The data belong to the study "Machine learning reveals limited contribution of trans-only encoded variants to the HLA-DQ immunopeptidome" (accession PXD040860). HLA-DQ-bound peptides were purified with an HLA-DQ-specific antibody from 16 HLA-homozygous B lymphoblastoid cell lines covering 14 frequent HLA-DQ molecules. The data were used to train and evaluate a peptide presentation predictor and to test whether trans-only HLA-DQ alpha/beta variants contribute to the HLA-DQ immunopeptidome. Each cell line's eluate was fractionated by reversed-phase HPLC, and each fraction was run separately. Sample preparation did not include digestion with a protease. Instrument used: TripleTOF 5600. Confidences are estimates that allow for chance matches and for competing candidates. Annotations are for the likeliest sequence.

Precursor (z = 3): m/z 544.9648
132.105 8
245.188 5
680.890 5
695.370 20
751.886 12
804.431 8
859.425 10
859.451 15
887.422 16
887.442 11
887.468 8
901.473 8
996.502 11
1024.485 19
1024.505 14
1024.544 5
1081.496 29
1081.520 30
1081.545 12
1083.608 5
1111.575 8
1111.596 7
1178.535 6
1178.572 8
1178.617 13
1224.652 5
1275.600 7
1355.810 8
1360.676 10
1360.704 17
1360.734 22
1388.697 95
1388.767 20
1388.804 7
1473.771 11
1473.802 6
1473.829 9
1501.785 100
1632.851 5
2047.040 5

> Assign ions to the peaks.
245.188 -> y(2) +II, 887.442 -> b(8), 1024.505 -> b(9) +H, 1081.520 -> b(10) +G, 1178.572 -> b(11) +P, 1275.600 -> b(12) +P, 1388.697 -> b(13) +L, 1501.785 -> b(14) +I, 996.502 -> a(9), 1473.802 -> a(14)

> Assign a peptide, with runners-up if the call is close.
YNPDRAGIHGPPLII (confidence 0.99)

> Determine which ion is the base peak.
The m/z 1501.785 peak is b(14), meaning the first 14 residues (YNPDRAGIHGPPLI), charge 1+.